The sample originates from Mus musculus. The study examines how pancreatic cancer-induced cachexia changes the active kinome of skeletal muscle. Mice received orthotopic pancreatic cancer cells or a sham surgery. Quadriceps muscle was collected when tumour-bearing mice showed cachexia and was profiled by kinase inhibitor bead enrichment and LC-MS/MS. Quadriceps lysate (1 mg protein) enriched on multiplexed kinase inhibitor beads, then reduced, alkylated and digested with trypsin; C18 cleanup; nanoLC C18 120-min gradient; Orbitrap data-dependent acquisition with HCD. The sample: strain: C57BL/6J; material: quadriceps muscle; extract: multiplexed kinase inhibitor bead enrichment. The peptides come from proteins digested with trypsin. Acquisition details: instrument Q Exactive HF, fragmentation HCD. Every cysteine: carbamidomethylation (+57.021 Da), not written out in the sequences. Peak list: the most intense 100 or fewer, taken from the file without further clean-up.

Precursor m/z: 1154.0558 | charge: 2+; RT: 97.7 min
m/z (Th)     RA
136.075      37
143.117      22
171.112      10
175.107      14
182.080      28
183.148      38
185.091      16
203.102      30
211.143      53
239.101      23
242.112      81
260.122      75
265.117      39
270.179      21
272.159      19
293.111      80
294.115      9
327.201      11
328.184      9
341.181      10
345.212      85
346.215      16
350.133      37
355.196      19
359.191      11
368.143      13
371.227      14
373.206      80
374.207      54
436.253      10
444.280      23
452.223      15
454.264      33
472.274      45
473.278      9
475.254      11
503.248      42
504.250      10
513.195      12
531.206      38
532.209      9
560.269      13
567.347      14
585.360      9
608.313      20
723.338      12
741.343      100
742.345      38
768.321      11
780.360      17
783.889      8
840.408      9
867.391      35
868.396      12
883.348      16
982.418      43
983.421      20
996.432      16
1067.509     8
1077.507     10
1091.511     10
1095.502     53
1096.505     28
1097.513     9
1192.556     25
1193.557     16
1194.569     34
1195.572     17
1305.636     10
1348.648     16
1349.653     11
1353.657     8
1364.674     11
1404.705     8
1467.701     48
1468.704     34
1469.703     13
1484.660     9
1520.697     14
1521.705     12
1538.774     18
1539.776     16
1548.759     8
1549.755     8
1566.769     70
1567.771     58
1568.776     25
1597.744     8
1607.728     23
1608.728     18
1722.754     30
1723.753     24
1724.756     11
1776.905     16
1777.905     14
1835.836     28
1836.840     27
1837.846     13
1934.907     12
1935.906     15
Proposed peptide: TTGIVLDSGDGVTHNVPIYEGY
Chance of being right: 0.99
Mods: none
Formula: C102H155N25O36
Bond coverage: 17 of 21
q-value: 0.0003
Stretches of unproven order: G9-D10, G11-V12, P17-I18
What each peak is: 182.080 y1; 239.101 y2; 368.143 y3; 531.206 y4; 741.343 y6; 840.408 y7; 1091.511 y9; 1192.556 y10; 1348.648 y12; 1520.697 y14; 1607.728 y15; 1722.754 y16; 1835.836 y17; 1934.907 y18; 203.102 b2; 260.122 b3; 373.206 b4; 472.274 b5; 585.360 b6; 1353.657 b14; 1467.701 b15; 1566.769 b16; 783.889 b16++; 1776.905 b18; 350.133 y3-H2O; 513.195 y4-H2O; 723.338 y6-H2O; 185.091 b2-H2O; 242.112 b3-H2O; 355.196 b4-H2O; 454.264 b5-H2O; 567.347 b6-H2O; 1548.759 b16-H2O; 175.107 a2; 345.212 a4; 444.280 a5; 1538.774 a16; 143.117 int GI-CO; 171.112 int GI; 183.148 int PI-CO; 211.143 int PI; 265.117 int YE-CO; 270.179 int GIV; 272.159 int TGI; 293.111 int YE; 328.184 int VLD; 371.227 int TGIV; 374.207 int PIY; 452.223 int VTHN; 473.278 int VPIY; 503.248 int PIYE; 560.269 int PIYEG; 136.075 Y immonium; 294.115 int YE M+1; 346.215 a4 M+1; 504.250 int PIYE M+1; 532.209 y4 M+1; 742.345 y6 M+1; 1193.557 y10 M+1; 1349.653 y12 M+1; 1468.704 b15 M+1; 1469.703 b15 M+2; 1521.705 y14 M+1; 1539.776 a16 M+1; 1549.755 b16-H2O M+1; 1567.771 b16 M+1; 1568.776 b16 M+2; 1608.728 y15 M+1; 1723.753 y16 M+1; 1724.756 y16 M+2; 1777.905 b18 M+1; 1836.840 y17 M+1; 1837.846 y17 M+2; 1935.906 y18 M+1